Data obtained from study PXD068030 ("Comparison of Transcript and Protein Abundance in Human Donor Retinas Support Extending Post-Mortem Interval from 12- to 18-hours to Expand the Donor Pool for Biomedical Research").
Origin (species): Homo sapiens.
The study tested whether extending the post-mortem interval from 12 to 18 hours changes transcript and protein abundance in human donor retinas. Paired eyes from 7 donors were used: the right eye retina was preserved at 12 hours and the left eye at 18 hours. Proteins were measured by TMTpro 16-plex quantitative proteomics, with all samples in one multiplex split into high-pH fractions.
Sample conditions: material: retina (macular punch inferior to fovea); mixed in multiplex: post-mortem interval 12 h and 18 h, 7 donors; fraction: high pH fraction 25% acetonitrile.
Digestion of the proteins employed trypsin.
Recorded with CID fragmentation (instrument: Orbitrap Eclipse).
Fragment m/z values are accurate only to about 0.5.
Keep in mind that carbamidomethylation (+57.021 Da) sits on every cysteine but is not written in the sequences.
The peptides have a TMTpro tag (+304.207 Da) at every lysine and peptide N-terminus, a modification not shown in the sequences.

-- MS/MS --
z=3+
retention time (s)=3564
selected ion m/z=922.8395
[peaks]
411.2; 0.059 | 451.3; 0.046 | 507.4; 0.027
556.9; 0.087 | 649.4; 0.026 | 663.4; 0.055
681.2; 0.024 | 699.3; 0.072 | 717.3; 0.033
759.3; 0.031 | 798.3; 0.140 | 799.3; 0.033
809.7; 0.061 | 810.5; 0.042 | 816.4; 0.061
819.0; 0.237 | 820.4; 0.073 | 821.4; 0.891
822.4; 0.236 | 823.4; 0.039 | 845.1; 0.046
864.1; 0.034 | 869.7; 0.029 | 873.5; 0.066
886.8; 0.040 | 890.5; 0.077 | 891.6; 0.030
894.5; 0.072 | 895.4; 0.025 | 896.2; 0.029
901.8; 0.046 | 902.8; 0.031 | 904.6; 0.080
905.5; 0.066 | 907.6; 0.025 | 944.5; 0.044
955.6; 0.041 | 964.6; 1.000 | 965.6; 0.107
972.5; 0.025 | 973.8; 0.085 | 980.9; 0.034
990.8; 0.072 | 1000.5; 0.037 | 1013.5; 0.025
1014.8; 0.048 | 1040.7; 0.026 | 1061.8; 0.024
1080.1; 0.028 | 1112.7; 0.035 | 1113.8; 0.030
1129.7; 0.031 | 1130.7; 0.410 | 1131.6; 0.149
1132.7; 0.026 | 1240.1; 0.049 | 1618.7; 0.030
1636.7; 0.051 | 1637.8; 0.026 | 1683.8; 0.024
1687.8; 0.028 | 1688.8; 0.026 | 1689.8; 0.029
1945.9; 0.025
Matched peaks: {"451.3": "y1 +K", "821.4": "y5", "411.2": "y5^2", "1636.7": "y14", "819.0": "y14^2", "663.4": "b4", "873.5": "b6 +PI", "944.5": "b7 +A", "1130.7": "b9 +SV", "845.1": "b15^2", "1945.9": "b18 +GTV", "973.8": "b18^2", "649.4": "y3-H2O", "1112.7": "b9-H2O", "556.9": "b9-H2O^2", "964.6": "b18-H2O^2", "822.4": "y5 13C", "1113.8": "b9-H2O 13C", "1637.8": "y14 13C"}
Call: TVGTPIASVPGSTN[Deamidated]TGTVPGSEK (prob. 80%)
Observed mass: 2765.497 Da